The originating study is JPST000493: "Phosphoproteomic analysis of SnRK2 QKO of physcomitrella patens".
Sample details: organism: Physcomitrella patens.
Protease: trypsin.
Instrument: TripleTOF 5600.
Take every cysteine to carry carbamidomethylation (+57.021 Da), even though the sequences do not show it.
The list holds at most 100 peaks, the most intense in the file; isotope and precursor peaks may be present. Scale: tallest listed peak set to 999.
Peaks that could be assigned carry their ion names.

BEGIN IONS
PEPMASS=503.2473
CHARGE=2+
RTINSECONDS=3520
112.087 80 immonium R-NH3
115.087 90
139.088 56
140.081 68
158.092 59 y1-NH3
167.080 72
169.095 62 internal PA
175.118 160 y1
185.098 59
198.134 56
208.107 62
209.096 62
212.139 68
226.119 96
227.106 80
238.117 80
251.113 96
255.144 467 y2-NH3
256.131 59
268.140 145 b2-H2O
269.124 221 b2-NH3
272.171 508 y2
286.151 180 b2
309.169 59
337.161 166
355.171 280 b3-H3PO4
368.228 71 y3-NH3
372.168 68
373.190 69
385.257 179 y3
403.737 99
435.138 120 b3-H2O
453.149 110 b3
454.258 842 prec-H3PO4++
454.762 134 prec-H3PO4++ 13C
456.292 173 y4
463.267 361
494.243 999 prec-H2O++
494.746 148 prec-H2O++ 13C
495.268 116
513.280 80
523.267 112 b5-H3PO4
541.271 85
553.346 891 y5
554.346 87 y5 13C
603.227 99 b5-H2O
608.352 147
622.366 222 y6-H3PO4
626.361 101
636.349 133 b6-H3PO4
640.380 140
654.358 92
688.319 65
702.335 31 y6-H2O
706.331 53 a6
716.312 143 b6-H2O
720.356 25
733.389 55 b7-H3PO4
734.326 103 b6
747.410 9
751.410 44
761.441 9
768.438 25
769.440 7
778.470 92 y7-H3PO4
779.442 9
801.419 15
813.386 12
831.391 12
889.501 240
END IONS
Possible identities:
#1 ERS[Phospho]PALPR 0.99
Molecular formula: C39H69N14O15P | Monoisotopic mass: 1004.4804 Da | Precursor mass error: -0.4 ppm | Share of listed intensity explained: 69% | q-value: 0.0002 | Precursor neutral mass: 1004.480 Da | Order not shown by the fragments: E1-R2